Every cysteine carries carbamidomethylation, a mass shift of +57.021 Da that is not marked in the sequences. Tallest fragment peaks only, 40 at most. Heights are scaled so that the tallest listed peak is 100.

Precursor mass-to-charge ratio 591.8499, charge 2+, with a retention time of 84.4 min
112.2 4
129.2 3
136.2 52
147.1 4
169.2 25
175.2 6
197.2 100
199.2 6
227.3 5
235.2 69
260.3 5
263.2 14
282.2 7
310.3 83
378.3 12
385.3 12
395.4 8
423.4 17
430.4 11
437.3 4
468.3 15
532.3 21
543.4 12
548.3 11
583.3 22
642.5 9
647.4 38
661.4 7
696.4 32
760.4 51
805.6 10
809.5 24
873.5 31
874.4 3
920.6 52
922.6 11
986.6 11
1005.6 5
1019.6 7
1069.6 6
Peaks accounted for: b2 = 197.2, b3 = 310.3, y6 = 760.4, y5 = 647.4, y7 = 873.5, a2 = 169.2, y4 = 532.3, b4 = 423.4, y3 = 385.3, y8 = 986.6, a4 = 395.4, a3 = 282.2, y1 = 175.2, y7(2+) = 437.3, a1 = 112.2, y7 M+1 = 874.4
Matches:
#1 (+26.02)-IGLLLDM(+15.99)PLR	0.75
#2 something unlisted	0.25
Measured neutral mass: 1181.685 Da

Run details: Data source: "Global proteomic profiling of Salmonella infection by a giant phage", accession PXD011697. Sample conditions: organism: Salmonella enterica serovar Typhimurium; material: cells; medium: M9CA medium with glucose. The digest was prepared with trypsin. Tandem mass spectra were obtained on Orbitrap Fusion Lumos. The fragment scans are low resolution (about ±0.5 m/z).